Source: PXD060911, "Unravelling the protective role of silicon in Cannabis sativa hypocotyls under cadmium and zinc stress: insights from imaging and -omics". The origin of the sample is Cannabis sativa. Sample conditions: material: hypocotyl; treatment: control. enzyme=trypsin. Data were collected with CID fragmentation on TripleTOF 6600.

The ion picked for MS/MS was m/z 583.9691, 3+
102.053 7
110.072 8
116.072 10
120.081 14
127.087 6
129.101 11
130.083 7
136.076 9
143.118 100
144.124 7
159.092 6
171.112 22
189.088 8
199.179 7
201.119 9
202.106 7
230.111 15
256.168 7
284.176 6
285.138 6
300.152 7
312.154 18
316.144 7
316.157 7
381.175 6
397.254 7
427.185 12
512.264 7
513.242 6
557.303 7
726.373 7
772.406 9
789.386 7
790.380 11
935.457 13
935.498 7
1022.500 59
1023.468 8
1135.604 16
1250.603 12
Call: GIESLDLSYNNFHLK
Chance of being right: 99%
Modified residues: none; Chemical formula: C79H120N20O25; Mass error: +6.9 ppm; Matched intensity: 60%; Cleavages seen: 8 of 14; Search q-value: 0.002; Neutral mass: 1748.885 Da; Stretches of unproven order: G1-I2, S4-L5, N10-F12, H13-K15
Marked peaks: 397.254 -> y3, 772.406 -> y6, 935.457 -> y7, 1022.500 -> y8, 1135.604 -> y9, 1250.603 -> y10, 790.380 -> y13 2+, 171.112 -> b2, 300.152 -> b3, 129.101 -> y1-H2O, 143.118 -> a2, 102.053 -> Imm-E, 110.072 -> Imm-H, 120.081 -> Imm-F, 136.076 -> Imm-Y